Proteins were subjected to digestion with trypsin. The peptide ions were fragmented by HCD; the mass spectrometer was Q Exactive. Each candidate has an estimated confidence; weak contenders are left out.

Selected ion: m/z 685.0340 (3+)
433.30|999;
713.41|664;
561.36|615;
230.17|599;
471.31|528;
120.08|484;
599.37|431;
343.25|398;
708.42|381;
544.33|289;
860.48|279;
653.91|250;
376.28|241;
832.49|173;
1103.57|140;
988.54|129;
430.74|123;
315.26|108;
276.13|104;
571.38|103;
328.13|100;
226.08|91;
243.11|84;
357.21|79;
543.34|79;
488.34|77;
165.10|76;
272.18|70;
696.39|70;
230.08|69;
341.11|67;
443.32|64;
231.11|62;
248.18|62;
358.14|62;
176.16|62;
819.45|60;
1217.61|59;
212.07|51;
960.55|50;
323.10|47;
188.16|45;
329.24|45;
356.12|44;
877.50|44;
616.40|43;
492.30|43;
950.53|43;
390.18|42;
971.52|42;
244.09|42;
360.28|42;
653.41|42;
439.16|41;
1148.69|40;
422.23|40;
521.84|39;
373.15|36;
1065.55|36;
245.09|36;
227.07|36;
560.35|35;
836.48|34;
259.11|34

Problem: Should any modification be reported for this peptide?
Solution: Yes, it bears a TMT 6/10/11-plex tag on the N-terminus and a TMT 6/10/11-plex tag on K13.

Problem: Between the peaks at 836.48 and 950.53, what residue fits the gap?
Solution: The two peaks differ by 114.05; this matches asparagine (N), residue mass 114.04.

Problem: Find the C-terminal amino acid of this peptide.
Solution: The residue is lysine (K).

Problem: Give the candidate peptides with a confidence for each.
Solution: [TMT6plex]-LQQNFQDNQFQGK[TMT6plex] - 0.99

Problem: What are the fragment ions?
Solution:
433.30	y2
713.41	b4
561.36	y3
230.17	tag ion
471.31	b2
120.08	Imm-F
599.37	b3
343.25	b1
708.42	y4
544.33	y3-NH3
860.48	b5
376.28	y1
832.49	a5
1103.57	b7
988.54	b6
315.26	a1
276.13	internal FQ
571.38	a3
243.11	internal QN
543.34	y3-H2O
696.39	b4-NH3
230.08	internal DN
443.32	a2
358.14	internal QDN
819.45	y5-NH3
1217.61	b8
960.55	a6
950.53	y6
390.18	internal QNF
971.52	b6-NH3
244.09	internal QD
1065.55	y7
836.48	y5

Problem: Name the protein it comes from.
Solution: Neutrophil gelatinase-associated lipocalin (LCN2, P80188), residues 38 to 50.

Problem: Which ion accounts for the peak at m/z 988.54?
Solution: m/z 988.54 is identified as b6, representing the first 6 residues (LQQNFQ), charge 1+.

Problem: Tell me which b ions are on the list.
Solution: b1, b2, b3, b4, b5, b6, b7 and b8.